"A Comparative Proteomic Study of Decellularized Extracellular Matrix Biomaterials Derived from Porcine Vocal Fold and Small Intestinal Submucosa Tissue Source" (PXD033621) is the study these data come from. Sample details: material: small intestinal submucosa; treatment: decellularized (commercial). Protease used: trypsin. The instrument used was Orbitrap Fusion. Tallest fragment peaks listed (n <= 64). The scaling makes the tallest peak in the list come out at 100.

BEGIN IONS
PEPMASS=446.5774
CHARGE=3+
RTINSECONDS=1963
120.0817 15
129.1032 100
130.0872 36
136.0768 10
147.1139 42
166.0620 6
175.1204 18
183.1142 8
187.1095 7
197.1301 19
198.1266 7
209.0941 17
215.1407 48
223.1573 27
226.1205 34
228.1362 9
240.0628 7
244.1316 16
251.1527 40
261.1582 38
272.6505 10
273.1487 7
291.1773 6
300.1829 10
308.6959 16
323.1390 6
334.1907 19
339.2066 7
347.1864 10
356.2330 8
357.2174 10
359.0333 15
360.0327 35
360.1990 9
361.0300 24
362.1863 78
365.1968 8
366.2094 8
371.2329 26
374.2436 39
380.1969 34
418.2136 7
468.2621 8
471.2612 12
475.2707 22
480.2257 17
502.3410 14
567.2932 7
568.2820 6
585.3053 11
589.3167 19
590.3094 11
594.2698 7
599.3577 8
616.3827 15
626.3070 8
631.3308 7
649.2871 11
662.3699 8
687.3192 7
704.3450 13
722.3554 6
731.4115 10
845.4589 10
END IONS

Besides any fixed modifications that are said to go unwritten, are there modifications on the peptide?
Yes, it bears deamidation on N6.

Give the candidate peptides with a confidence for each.
ELHLNN[Deamidated]NKLNK, firm, 99%

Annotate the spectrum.
129.10: y1-H2O; 130.09: y1-NH3; 147.11: y1; 215.14: a2; 223.16: internal-LH-CO; 228.14: internal-LN; 244.13: y2-NH3; 251.15: internal-LH; 261.16: y2; 300.18: y5-NH3^2; 308.70: y5^2; 356.23: y3-H2O; 357.22: y3-NH3; 362.19: b3-H2O; 365.20: internal-HLN; 366.21: y6^2; 374.24: y3; 380.20: b3; 471.26: y8-NH3^2; 475.27: b4-H2O; 480.23: internal-HLNN[Deamidated]; 502.34: y4; 589.32: b5-H2O; 599.36: y5-NH3; 616.38: y5; 704.35: b6-H2O; 722.36: b6; 731.41: y6; 845.46: y7